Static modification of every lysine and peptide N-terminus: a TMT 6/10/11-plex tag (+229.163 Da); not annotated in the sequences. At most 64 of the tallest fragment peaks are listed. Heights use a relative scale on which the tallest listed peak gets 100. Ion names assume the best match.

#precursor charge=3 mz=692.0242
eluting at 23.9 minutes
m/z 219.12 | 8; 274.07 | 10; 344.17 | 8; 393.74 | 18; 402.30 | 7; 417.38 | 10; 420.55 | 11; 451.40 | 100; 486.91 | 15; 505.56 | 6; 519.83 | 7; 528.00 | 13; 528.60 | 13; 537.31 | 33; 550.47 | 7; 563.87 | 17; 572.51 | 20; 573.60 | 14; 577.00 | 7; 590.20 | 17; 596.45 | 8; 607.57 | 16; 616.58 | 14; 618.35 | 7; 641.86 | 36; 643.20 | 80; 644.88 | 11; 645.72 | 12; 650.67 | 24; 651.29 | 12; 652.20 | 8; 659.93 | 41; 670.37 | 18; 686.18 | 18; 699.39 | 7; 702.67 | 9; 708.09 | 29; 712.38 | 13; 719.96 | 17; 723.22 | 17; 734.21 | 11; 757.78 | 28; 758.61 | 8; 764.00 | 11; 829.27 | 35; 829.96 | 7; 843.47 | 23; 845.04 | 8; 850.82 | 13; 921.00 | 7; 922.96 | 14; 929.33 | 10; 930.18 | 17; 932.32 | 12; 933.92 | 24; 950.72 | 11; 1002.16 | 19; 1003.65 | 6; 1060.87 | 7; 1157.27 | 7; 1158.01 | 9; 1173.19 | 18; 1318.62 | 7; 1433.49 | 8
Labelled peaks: 643.20 [y5]; 843.47 [y7 +SI]; 930.18 [y8 +S]; 644.88 [y12++]; 845.04 [y16++]; 344.17 [b4++]; 393.74 [b5++ +V]; 451.40 [b6++ +D]; 486.91 [b7++ +A]; 537.31 [b8++ +T]; 572.51 [b9++ +A]; 616.58 [b10++ +S]; 1318.62 [b11 +S]; 659.93 [b11++]; 829.27 [b14++ +IPE]; 950.72 [b16++ +LE]; 650.67 [b11-H2O++]; 528.00 [y4-H2O or b8-H2O++]; 686.18 [prec-H2O+++]
Peptide: RDGEVDATASSIPELER [0.99]
Formula: C83[13C]4H145N24[15N]O33
Calculated monoisotopic mass: 2073.0541 Da
Matched intensity: 47%
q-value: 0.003
Residues whose order the peaks leave open: D2-E4, P13-E14, L15-E16

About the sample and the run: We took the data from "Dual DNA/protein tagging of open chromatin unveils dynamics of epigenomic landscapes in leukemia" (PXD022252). Biological source: Homo sapiens. The study introduces iDAPT, a combined transposase/peroxidase method that tags DNA and proteins at accessible chromatin, and uses iDAPT-MS to identify proteins bound to open chromatin. It was applied to human leukemia cell lines, including granulocytic differentiation of acute promyelocytic leukemia cells. Conditions are multiplexed by TMT labelling within each run. The sample: material: nuclear lysate; extract: streptavidin enrichment of biotin-tagged chromatin proteins. Proteins were subjected to digestion with trypsin. Which instrument and fragmentation? LTQ Orbitrap and CID. The fragment scans are low resolution (about ±0.5 m/z).